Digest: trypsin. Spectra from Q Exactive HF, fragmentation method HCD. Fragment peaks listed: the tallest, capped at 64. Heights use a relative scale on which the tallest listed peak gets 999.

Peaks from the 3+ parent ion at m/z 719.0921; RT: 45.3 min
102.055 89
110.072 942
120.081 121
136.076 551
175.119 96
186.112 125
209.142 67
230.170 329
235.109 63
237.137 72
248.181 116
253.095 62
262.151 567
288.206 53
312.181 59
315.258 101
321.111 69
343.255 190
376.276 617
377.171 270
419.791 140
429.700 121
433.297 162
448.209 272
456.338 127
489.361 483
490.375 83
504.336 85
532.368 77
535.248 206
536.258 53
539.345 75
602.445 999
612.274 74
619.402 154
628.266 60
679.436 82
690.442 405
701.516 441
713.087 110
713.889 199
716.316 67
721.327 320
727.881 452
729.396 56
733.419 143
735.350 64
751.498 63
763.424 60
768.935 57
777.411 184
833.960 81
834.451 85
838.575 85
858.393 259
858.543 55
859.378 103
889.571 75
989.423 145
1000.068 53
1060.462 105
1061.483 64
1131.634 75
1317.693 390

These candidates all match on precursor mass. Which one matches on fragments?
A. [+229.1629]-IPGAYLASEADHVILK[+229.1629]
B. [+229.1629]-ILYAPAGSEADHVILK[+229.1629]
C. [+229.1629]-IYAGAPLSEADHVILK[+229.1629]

It is B, [+229.1629]-ILYAPAGSEADHVILK[+229.1629]. How many b and y ions does each candidate match? 12 for A, 18 for B and 12 for C.

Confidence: high
Fragment ions:
- immonium E, 102.055
- immonium H, 110.072
- immonium Y, 136.076
- internal HV-CO, 209.142
- tag ion, 230.170
- internal YA, 235.109
- internal HV, 237.137
- internal DH, 253.095
- a1, 315.258
- b1, 343.255
- y1, 376.276
- y5 2+, 419.791
- b2, 456.338
- y2, 489.361
- y3, 602.445
- b3, 619.402
- b4, 690.442
- y4, 701.516
- precursor-H2O 3+, 713.087
- b12 2+, 727.881
- y12 2+, 733.419
- y13 2+, 768.935
- b13 2+, 777.411
- b14 2+, 833.960
- y5, 838.575
- b6, 858.543
- b9, 1131.634
- b11, 1317.693